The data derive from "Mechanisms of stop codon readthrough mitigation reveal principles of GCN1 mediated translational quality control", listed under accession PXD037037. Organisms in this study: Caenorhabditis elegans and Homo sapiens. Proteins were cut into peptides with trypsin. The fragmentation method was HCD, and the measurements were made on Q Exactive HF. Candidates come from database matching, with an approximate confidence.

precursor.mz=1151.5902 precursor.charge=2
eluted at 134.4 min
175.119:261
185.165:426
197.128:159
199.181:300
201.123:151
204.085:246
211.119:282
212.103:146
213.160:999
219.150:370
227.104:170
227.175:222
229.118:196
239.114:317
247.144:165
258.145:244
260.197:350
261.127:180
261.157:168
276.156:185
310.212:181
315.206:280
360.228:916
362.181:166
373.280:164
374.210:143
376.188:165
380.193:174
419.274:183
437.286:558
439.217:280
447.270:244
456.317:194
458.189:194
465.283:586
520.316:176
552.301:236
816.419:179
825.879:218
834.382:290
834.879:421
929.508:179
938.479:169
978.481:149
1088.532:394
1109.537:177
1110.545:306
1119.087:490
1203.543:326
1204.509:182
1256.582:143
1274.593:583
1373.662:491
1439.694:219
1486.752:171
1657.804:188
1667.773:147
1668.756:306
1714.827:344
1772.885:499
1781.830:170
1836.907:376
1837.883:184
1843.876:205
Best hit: VLFVEGGNIVADGNHDILYEK, 99%
Chemical formula: C104H160N26O33
Error: +0.8 ppm
Backbone bonds with an ion: 13 of 20
Protein match: Multidrug resistance-associated protein 5 (mrp-5, G5EE72)
Order not shown by the fragments: V1-L2, G7-N8, G13-I17, E20-K21
Labelled peaks: 276.16 (y2), 439.22 (y3), 552.30 (y4), 1088.53 (y9), 1203.54 (y10), 1274.59 (y11), 1373.66 (y12), 1486.75 (y13), 1657.80 (y15), 1714.83 (y16), 1843.88 (y17), 213.16 (b2), 360.23 (b3), 816.42 (b8), 929.51 (b9), 258.15 (y2-H2O), 1256.58 (y11-H2O), 185.17 (a2), 376.19 (int FVE)